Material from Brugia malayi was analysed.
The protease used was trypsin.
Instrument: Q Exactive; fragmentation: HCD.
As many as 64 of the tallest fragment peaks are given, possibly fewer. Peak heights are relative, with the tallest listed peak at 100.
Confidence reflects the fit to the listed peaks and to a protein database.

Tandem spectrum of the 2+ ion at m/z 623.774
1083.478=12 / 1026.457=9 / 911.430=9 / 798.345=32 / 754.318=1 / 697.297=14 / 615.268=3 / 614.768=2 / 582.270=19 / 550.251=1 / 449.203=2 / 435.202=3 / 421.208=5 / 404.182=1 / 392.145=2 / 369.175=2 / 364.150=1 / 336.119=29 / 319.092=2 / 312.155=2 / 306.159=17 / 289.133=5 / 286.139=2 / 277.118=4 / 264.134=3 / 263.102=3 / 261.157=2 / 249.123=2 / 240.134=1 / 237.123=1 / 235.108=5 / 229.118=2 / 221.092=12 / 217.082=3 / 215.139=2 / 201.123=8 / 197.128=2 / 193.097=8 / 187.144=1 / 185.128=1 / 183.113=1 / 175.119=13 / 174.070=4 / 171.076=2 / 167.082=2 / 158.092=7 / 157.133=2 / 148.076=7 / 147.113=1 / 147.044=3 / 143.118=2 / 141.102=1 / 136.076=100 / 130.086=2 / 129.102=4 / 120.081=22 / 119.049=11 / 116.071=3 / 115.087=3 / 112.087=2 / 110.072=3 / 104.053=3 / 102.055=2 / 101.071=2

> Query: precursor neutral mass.
Result 1245.533 Da; calc: (m/z − 1.00728) × 2.

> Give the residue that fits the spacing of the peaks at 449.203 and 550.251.
The peaks are 101.048 apart, matching threonine (T) with residue mass 101.048.

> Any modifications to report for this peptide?
None.

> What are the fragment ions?
immonium E (102.055), immonium M (104.053), immonium R-NH3 (112.087), immonium F (120.081), immonium Y (136.076), y1-NH3 (158.092), y1 (175.119), internal LT-CO (187.144), a2 (193.097), internal LT-H2O (197.128), internal DL-CO (201.123), internal LT (215.139), internal TD (217.082), b2 (221.092), internal DL (229.118), internal DF-CO (235.108), internal FE-CO (249.123), internal DF (263.102), internal FE (277.118), internal GDL (286.139), y2-NH3 (289.133), y2 (306.159), b3 (336.119), internal TDF (364.150), internal DFE (392.145), a4 (421.208), y3 (435.202), b4 (449.203), b5 (550.251), y4 (582.270), parent-H2O 2+ (614.768), parent-H2O 2+ isotope (615.268), y5 (697.297), y6 (798.345), y7 (911.430), y8 (1026.457), y9 (1083.478)

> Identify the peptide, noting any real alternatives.
  YGDLTDFEMR | very strong